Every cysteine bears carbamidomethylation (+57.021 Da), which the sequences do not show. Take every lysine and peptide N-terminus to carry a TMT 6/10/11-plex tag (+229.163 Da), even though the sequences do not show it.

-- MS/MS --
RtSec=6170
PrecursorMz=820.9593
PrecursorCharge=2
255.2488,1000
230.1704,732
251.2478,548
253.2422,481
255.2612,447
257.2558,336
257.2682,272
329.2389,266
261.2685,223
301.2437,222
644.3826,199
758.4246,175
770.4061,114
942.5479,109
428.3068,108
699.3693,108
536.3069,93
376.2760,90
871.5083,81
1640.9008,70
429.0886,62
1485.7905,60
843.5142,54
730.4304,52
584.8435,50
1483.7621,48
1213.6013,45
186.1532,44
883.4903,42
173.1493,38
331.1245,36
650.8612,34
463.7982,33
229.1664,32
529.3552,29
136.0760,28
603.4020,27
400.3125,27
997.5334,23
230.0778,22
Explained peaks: 136.0760 is Y immonium, 230.1704 is tag ion, 301.2437 is a1, 329.2389 is b1, 331.1245 is internal TDN, 376.2760 is y1, 400.3125 is a2, 428.3068 is b2, 529.3552 is b3, 536.3069 is y2, 644.3826 is b4, 699.3693 is y3, 730.4304 is a5, 758.4246 is b5, 770.4061 is y4, 843.5142 is a6, 871.5083 is b6, 883.4903 is y5, 942.5479 is b7, 997.5334 is y6, 1213.6013 is y8, 1640.9008 is p
Possible peptides: {"VVTDNLAYCK": "99%"}
Mods: only the fixed ones | Chemical formula: C67[13C]8H123N15[15N]2O21S | Calculated mass: 1639.9009 Da | Bonds covered: 9 of 9 | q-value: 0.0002 | Residues the ladder does not order: none

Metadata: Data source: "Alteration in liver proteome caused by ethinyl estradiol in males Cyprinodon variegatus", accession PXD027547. The sample derives from Cyprinodon variegatus. Experimental condition: run type: fraction series; material: liver; sex: male; TMT mix: 5 ethinyl estradiol 100 ng/L pools and 5 solvent control (DMSO) pools; time: 7 days exposure. The protein sample was treated with trypsin for digestion. Acquisition was done on LTQ Orbitrap Elite.